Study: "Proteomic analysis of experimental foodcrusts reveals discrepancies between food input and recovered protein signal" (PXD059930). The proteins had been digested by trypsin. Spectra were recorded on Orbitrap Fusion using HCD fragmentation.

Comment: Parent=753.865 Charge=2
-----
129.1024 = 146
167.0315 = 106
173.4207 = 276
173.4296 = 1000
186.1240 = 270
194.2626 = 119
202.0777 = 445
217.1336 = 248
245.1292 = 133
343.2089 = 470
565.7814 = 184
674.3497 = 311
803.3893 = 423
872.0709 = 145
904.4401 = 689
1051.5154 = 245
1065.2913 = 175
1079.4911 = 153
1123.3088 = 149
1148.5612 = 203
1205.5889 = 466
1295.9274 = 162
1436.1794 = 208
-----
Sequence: LGMGPFTETTEPAR
Confidence: 99%
PTMs: none
Chemical formula: C65H103N17O22S
Calculated mass: 1505.7184 Da
Matched intensity: 50%
Bond coverage: 7 of 13
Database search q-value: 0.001
Protein: Titin isoform X1 (ttn.2, A0A1S3PNJ9)
Location: 14317-14330
Taxon: Salmo salar
Measured neutral mass: 1505.715 Da
Stretches of unproven order: L1-M3, T9-E11, P12-R14
Matched peaks:
217.1336,PF-CO internal
245.1292,PF internal
343.2089,y3
565.7814,y10-H2O++
674.3497,y6
803.3893,y7
904.4401,y8
1051.5154,y9
1148.5612,y10
1205.5889,y11